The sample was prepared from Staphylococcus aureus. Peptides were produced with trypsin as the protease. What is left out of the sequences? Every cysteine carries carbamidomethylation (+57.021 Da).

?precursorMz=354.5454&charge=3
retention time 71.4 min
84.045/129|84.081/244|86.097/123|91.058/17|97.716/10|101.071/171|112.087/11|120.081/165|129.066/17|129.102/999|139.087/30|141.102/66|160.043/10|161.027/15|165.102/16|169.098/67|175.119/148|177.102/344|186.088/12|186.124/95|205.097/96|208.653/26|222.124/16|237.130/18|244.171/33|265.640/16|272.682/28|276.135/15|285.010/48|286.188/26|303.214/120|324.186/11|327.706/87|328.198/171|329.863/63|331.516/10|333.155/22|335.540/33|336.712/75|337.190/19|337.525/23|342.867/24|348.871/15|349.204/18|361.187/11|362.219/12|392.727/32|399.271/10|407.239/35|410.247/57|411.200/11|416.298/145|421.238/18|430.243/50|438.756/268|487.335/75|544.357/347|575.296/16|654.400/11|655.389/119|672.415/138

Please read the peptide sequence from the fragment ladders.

With m/z 354.5454 and charge 3+, the precursor has a neutral mass of 1060.614 Da.

The y ions, taken from the C-terminus, build up from water plus a proton (19.018):
y1 175.119: +156.101 = R
y2 303.214: +128.095 = K
y3 416.298: +113.084 = L/I
y4 487.335: +71.037 = A
y5 544.357: +57.022 = G
y6 672.415: +128.058 = Q
Last y ion to MH+: 389.21 = a gap that this step does not resolve

In the b series, reading runs from the N-terminus and begins at a proton (1.007):
b2 186.124: +185.117 = a gap (could be G + K, in either order)
b(n) 575.296: +389.172 = a gap that this step does not resolve

Joining the ladders at b 186.124 and y 672.415: 204.09 = a gap (could be F + G, in either order)

From these steps alone: [185.117 Da][204.09 Da]QGALKR. Each L may be isoleucine.

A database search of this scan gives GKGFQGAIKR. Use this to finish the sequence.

GK accounts for the 185.117 gap (calc. 185.116).
GF accounts for the 204.09 gap (calc. 204.090).
Its calculated mass is 1060.614 Da, and the precursor gives 1060.614.

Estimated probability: 0.99
Explained peaks: y5 = 544.357; internal GF-28 = 177.102; y8^2 = 438.756; imm K-17 = 84.081; imm Q = 101.071; y6-17^2 = 328.198; imm F = 120.081; y1 = 175.119; y3 = 416.298; y6 = 672.415; imm Q-17 = 84.045; imm L/I = 86.097; y2 = 303.214; y6-17 = 655.389; internal GF = 205.097; b2 = 186.124; y4 = 487.335; y6^2 = 336.712; b2-17 = 169.098; y7^2 = 410.247; y8-17^2 = 430.243; y4^2 = 244.171; y9^3 = 335.540; y5^2 = 272.682; y2-17 = 286.188; y3^2 = 208.653; internal GFQ = 333.155; prec-17^3 M+1 = 349.204; internal GA = 129.066; b6 = 575.296; internal FQ = 276.135; prec-17^3 = 348.871; internal QG = 186.088; imm R-17 = 112.087; y3-17 = 399.271